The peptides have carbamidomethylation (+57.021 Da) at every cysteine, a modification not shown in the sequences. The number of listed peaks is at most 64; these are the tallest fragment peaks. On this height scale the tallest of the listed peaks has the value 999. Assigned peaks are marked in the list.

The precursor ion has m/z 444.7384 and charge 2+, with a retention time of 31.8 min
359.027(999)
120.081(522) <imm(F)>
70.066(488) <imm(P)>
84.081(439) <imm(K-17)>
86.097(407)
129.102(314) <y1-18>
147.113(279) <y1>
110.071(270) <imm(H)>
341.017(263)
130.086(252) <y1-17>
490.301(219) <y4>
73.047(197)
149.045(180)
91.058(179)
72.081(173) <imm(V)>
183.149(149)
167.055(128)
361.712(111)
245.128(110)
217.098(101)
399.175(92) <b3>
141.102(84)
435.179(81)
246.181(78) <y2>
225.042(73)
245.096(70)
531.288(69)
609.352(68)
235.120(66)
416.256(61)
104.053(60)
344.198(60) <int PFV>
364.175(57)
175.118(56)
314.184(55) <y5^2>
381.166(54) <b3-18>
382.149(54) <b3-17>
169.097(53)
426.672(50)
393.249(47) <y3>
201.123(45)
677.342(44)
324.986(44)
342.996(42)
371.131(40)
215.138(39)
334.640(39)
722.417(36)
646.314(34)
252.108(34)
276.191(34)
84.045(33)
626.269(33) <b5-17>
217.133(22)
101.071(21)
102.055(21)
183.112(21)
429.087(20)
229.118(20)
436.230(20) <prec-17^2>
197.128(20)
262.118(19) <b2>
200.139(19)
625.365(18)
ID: FNHPFVK, probability 99%
Modified residues: none; Formula: C44H61N11O9; Monoisotopic mass: 887.4654 Da; Precursor error: -3.5 ppm; Bonds covered: 5 of 6; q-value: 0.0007; Measured neutral mass: 887.462 Da; Stretches of unproven order: F1-N2

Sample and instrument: Sample: Drosophila melanogaster. Proteolysis was carried out with trypsin. Acquisition details: instrument Q Exactive HF, fragmentation HCD.